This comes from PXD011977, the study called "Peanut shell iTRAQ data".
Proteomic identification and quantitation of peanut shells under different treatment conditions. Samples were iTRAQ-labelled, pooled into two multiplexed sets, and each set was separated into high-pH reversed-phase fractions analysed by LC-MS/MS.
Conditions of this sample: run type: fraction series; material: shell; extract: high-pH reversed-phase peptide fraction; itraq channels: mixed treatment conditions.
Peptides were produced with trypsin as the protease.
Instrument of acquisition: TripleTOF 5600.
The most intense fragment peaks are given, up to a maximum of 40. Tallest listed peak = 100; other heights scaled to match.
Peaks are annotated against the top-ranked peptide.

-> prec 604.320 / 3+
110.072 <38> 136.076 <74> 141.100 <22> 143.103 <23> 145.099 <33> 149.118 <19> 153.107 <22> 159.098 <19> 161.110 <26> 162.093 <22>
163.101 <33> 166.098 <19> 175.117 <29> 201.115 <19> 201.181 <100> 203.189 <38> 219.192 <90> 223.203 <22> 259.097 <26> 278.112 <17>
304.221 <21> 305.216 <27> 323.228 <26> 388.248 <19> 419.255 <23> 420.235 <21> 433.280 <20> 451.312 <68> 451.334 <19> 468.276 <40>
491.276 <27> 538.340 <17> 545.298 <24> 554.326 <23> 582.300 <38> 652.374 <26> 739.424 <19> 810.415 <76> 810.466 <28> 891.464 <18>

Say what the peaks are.
y1 +K[iTRAQ8plex] (451.312), y2 +S (538.340), y3 +N (652.374), y4 +S (739.424), b1 +[iTRAQ8plex]-Y (468.276), b2 +N (582.300), b4 +ID (810.415), b5-H2O (891.464), a2 (554.326), imm(Y) (136.076)

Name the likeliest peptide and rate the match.
[iTRAQ8plex]-YNIDVYSNSK[iTRAQ8plex] 99%